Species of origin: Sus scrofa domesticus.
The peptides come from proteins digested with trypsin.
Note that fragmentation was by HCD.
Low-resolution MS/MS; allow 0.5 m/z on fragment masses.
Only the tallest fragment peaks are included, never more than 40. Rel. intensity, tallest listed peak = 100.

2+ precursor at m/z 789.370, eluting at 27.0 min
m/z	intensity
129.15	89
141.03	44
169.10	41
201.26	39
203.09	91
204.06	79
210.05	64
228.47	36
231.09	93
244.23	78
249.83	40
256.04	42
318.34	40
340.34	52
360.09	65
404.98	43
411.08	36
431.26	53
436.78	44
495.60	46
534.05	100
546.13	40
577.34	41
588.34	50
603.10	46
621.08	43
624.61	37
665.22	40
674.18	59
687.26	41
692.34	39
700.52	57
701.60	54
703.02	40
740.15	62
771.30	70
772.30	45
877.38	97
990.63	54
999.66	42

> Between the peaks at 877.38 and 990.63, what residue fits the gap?
The residue mass of leucine or isoleucine (L/I) is 113.08, which matches the gap of 113.25.

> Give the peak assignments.
y3 +NGK (318.34), y5 +C(cam)V (577.34), y6 +Y (740.15), y7 +H (877.38), y8 +L (990.63), b2 +TE (231.09), b3 +E (360.09), b5 +VE (588.34), y1-H2O (129.15), a2 (203.09)

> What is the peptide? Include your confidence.
TEEVELHYC(cam)VNGK
Match confidence: secure, 99%
Could also be: none close